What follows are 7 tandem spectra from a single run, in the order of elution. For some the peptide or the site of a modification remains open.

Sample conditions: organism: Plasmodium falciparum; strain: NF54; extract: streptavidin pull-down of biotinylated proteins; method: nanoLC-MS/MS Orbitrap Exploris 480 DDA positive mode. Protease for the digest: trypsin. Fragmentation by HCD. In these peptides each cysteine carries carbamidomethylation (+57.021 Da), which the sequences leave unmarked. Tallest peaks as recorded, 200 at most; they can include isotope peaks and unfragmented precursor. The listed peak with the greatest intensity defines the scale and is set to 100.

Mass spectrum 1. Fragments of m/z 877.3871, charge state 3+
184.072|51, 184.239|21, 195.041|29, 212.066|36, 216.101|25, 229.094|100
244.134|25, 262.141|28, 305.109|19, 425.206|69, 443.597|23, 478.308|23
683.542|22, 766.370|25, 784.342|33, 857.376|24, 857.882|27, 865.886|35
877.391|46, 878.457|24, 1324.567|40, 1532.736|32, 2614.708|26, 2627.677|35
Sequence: NNTNDNNIYDKNNTNDNNIYDK (confidence 90%)
Error: +4.5 ppm
Bond coverage: 7 of 21
Fragment annotation:
  262.141 y2 +DK
  425.206 y3 +Y
  766.370 y6 +NNI
  1324.567 y11
  784.342 y13²⁺ +DK
  865.886 y14²⁺ +Y
  229.094 b2 +NN
  857.376 y14-NH3²⁺
  212.066 b2-NH3
  857.882 y14-NH3²⁺ M+1

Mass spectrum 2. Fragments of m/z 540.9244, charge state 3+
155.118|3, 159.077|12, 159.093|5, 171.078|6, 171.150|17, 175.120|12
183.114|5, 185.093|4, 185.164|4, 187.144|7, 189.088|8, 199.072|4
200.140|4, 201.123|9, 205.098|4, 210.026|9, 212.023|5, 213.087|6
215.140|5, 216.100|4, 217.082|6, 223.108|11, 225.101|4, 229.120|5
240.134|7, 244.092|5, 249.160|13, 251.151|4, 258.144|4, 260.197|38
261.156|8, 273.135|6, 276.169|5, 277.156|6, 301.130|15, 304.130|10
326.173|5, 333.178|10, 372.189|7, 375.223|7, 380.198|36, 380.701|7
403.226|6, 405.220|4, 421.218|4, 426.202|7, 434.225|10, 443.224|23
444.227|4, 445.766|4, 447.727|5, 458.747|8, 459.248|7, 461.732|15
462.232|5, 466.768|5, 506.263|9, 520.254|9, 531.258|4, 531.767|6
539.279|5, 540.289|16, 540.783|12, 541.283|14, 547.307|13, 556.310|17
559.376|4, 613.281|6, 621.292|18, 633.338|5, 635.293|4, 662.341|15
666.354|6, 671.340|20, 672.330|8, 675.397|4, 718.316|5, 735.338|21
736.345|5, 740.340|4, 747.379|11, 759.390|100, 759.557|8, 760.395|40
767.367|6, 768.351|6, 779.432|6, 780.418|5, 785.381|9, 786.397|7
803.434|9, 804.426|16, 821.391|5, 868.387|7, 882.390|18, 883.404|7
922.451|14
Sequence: KQDALDNTNDMDLK (confidence 99%)
Error: +3.2 ppm
Bond coverage: 10 of 13
Fragment annotation:
  260.197 y2 +LK
  375.223 y3 +D
  506.263 y4 +M
  621.292 y5 +D
  735.338 y6 +N
  372.189 b3 +KQD
  443.224 b4 +A
  556.310 b5 +L
  671.340 b6 +D
  785.381 b7 +N
  718.316 y6-NH3
  240.134 b2-NH3
  426.202 b4-NH3
  539.279 b5-NH3
  767.367 b7-H2O
  768.351 b7-NH3
  444.227 b4 M+1
  736.345 y6 M+1
Looks chimeric with: ASYPDITGEK [z=2] - b2 159.077, y3 333.178, y4 434.225, y5 547.307, y6 662.341, y7 759.390, y8 922.451

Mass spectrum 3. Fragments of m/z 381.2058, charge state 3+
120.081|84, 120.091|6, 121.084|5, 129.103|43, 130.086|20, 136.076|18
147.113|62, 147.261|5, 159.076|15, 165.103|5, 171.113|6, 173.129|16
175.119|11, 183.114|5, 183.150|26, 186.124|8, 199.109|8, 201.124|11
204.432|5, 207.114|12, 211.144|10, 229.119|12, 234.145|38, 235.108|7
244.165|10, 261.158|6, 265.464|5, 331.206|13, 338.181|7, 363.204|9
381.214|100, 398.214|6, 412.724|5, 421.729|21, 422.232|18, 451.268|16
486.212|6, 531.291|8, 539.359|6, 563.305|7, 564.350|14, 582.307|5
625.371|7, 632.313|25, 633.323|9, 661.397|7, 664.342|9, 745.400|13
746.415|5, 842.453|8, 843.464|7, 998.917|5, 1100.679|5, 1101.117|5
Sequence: IDAPLSFHNK (confidence 99%)
Error: +2.5 ppm
Bond coverage: 7 of 9
Fragment annotation:
  147.113 y1 +K
  261.158 y2 +N
  398.214 y3 +H
  632.313 y5 +SF
  745.400 y6 +L
  842.453 y7 +P
  421.729 y7²⁺
  229.119 b2 +ID
  129.103 y1-H2O
  130.086 y1-NH3
  412.724 y7-H2O²⁺
  201.124 a2
  183.150 internal PL-CO
  207.114 internal SF-CO
  211.144 internal PL
  235.108 internal SF
  486.212 internal SFHN
  582.307 internal PLSFH
  120.081 immonium F
  121.084 immonium F M+1
  422.232 y7²⁺ M+1

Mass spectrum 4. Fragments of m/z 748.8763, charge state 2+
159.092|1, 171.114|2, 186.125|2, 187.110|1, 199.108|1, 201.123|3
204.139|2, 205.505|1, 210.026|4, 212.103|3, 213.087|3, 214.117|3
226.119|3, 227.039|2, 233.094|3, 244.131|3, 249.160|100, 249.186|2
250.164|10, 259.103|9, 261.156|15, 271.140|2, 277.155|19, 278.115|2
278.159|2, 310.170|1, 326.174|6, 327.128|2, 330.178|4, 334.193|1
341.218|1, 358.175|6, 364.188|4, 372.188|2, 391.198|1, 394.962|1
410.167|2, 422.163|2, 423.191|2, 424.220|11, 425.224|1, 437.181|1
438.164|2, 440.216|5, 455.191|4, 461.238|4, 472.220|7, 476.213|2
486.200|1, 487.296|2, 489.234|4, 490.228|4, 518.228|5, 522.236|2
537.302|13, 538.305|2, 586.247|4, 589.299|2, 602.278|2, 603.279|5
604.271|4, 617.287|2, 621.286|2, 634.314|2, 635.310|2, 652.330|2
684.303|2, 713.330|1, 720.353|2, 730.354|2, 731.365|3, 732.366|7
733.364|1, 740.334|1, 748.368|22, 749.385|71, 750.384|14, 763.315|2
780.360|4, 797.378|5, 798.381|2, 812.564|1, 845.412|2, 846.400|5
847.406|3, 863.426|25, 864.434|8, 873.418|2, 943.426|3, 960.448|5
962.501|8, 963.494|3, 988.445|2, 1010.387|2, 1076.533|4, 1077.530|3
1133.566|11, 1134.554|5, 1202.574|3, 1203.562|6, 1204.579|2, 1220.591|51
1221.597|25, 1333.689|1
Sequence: YISGNVNPDLYNK (confidence 99%)
Error: +4.9 ppm
Bond coverage: 10 of 12
Fragment annotation:
  261.156 y2 +NK
  424.220 y3 +Y
  537.302 y4 +L
  652.330 y5 +D
  863.426 y7 +NP
  962.501 y8 +V
  1076.533 y9 +N
  1133.566 y10 +G
  1220.591 y11 +S
  1333.689 y12 +I
  277.155 b2 +YI
  364.188 b3 +S
  634.314 b6 +GNV
  845.412 b8 +NP
  960.448 b9 +D
  244.131 y2-NH3
  731.365 y6-H2O
  732.366 y6-NH3
  846.400 y7-NH3
  1202.574 y11-H2O
  1203.562 y11-NH3
  602.278 y11-NH3²⁺
  518.228 b5-NH3
  617.287 b6-NH3
  730.354 b7-H2O
  943.426 b9-NH3
  249.160 a2
  186.125 internal NV-CO
  201.123 internal IS
  212.103 internal NP
  213.087 internal PD
  214.117 internal NV
  259.103 internal SGN
  271.140 internal GNV
  278.115 internal YN
  326.174 internal PDL
  327.128 internal NPD
  358.175 internal SGNV
  372.188 internal ISGN
  391.198 internal LYN
  440.216 internal NPDL
  489.234 internal PDLY
  603.279 internal PDLYN
  250.164 a2 M+1
  278.159 b2 M+1
  425.224 y3 M+1
  538.305 y4 M+1
  733.364 y6-NH3 M+1
  847.406 y7-NH3 M+1
  864.434 y7 M+1
  1077.530 y9 M+1
  1221.597 y11 M+1

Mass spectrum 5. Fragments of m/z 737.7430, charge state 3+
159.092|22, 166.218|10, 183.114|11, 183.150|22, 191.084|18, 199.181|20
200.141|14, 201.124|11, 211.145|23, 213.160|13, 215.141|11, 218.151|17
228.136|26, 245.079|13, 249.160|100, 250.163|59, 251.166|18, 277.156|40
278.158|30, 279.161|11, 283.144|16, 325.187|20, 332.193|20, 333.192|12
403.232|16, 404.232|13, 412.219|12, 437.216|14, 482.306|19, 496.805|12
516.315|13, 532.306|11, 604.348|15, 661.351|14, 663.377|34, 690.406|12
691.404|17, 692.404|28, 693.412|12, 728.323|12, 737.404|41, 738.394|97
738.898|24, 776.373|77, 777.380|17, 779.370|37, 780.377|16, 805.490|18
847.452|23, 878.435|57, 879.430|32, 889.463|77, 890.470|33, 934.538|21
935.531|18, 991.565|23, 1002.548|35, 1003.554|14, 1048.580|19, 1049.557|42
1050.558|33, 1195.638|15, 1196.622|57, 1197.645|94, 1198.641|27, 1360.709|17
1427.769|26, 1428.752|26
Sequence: MSPINLKPTNILLDESLNAK (confidence 90%)
Error: +4.1 ppm
Bond coverage: 8 of 19
Fragment annotation:
  218.151 y2 +AK
  332.193 y3 +N
  532.306 y5 +SL
  661.351 y6 +E
  776.373 y7 +D
  889.463 y8 +L
  1002.548 y9 +L
  1427.769 y13
  200.141 y2-H2O
  201.124 y2-NH3
  191.084 a2
  325.187 internal PIN
  412.219 internal SPIN
  777.380 y7 M+1
  890.470 y8 M+1
  1003.554 y9 M+1
Looks chimeric with: LGEHNIDVLEGNEQFINAAK [z=3] - y4 403.232, b4 437.216, y5 516.315, y6 663.377, b7 779.370, b8 878.435

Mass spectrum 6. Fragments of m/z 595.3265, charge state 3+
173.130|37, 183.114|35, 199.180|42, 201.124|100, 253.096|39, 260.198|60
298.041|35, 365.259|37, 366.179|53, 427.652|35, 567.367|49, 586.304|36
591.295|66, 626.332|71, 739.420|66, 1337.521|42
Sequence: DHLLFLINNISEDIK (confidence 90%)
Error: +3.4 ppm
Bond coverage: 6 of 14
Fragment annotation:
  260.198 y2 +IK
  591.295 y5 +SED
  253.096 b2 +DH
  366.179 b3 +L
  626.332 b5 +LF
  739.420 b6 +L
  173.130 internal IS-CO
  183.114 internal IS-H2O
  201.124 internal IS

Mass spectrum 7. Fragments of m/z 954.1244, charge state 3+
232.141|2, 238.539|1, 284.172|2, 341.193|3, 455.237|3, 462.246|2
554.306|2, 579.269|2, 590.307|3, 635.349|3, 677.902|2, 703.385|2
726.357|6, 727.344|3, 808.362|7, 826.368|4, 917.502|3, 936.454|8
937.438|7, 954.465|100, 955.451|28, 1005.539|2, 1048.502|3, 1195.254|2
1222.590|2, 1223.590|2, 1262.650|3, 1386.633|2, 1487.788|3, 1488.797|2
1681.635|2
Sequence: GTSVYNINIGDFDELSSMDVLQMVGR (confidence 60%); else anything else (confidence 40%)
Fragment annotation:
  232.141 y2 +GR
  462.246 y4 +MV
  590.307 y5 +Q
  703.385 y6 +L
  917.502 y8 +DV
  1222.590 y11 +SSM
  1223.590 y11 M+1